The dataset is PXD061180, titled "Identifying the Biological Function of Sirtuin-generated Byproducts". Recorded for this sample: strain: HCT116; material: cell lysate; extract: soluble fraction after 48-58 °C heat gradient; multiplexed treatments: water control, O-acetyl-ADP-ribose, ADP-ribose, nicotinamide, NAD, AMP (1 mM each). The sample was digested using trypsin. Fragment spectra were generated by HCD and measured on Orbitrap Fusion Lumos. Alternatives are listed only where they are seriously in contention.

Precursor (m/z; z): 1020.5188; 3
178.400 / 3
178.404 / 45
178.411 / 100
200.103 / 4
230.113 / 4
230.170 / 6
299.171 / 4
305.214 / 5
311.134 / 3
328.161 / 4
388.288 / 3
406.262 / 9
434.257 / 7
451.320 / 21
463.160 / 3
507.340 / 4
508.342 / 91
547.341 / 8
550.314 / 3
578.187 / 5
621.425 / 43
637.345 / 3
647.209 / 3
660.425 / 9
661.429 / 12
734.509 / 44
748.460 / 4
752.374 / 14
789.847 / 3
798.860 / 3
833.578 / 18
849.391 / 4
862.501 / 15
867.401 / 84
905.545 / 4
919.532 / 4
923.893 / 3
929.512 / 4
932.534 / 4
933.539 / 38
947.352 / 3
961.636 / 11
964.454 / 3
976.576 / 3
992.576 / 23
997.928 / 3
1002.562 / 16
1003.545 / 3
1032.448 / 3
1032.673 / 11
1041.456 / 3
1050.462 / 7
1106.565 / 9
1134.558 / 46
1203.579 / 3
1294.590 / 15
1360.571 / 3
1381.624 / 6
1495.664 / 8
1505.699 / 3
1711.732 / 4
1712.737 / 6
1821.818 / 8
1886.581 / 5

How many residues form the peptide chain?
It contains 24 residues.

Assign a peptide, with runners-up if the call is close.
(+304.21)-TSGSDDPGIC(+57.02)SNTDSTQAQVLLGK(+304.21)
Conf.: 99%
Could also be: none

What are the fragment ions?
451.320 -> y1; 508.342 -> y2; 621.425 -> y3; 734.509 -> y4; 833.578 -> y5; 961.636 -> y6; 1032.673 -> y7; 406.262 -> b1; 550.314 -> b3; 637.345 -> b4; 752.374 -> b5; 867.401 -> b6; 964.454 -> b7; 1134.558 -> b9; 1294.590 -> b10; 1381.624 -> b11; 1495.664 -> b12; 1711.732 -> b14; 849.391 -> b6-18; 1106.565 -> a9; 200.103 -> internal-QA; 230.113 -> internal-TQ; 299.171 -> internal-AQV; 328.161 -> internal-QAQ; 463.160 -> internal-C(+57.02)SNT; 305.214 -> tag ion; 1712.737 -> b14 13C

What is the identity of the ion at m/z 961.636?
Ion: y6. m/z: 961.636. Corresponds to the last 6 residues (QVLLGK), charge 1+.

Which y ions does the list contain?
y1, y2, y3, y4, y5, y6 and y7.

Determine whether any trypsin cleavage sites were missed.
Missed sites: 0.